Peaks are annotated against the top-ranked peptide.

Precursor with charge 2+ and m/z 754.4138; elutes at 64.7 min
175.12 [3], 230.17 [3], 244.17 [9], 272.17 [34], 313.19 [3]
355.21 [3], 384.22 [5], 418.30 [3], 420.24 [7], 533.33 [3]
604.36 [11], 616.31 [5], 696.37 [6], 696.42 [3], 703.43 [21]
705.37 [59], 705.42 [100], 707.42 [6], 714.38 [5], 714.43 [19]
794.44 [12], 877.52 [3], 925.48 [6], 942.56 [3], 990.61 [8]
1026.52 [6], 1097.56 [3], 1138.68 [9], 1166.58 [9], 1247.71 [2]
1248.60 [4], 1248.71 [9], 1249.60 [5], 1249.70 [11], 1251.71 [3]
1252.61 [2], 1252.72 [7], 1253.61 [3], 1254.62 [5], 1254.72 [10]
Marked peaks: y1 (175.12); y2 (272.17); b1 (420.24); b2 (533.33); b3 (604.36); b4 (703.43); b7 (942.56); y3-H3PO4 (355.21); y7-H3PO4 (707.42); y9-H3PO4 (877.52); y10-H3PO4 (990.61); b9-H3PO4 (1138.68); parent-H3PO4²⁺ (705.42)
Possible identities:
#1 (+304.21)-DLAVPAALT(+79.97)PR (0.99)
Modifications: a TMTpro tag on the N-terminus and phosphorylation on T9
Molecular formula: C58[13C]7H112N15[15N]2O21P
Monoisotopic mass: 1506.8132 Da
Bond coverage: 7 of 10
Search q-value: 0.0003
Observed mass: 1506.813 Da
Order not fixed by the main ion series: P5-A7, L8-T9

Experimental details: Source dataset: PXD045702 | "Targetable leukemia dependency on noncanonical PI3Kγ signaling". The sample analysed here came from Homo sapiens. Experimental condition: extract: phosphopeptide enrichment (Fe-NTA). Protease for the digest: trypsin. MS instrument: Orbitrap Fusion Lumos | fragmentation: HCD.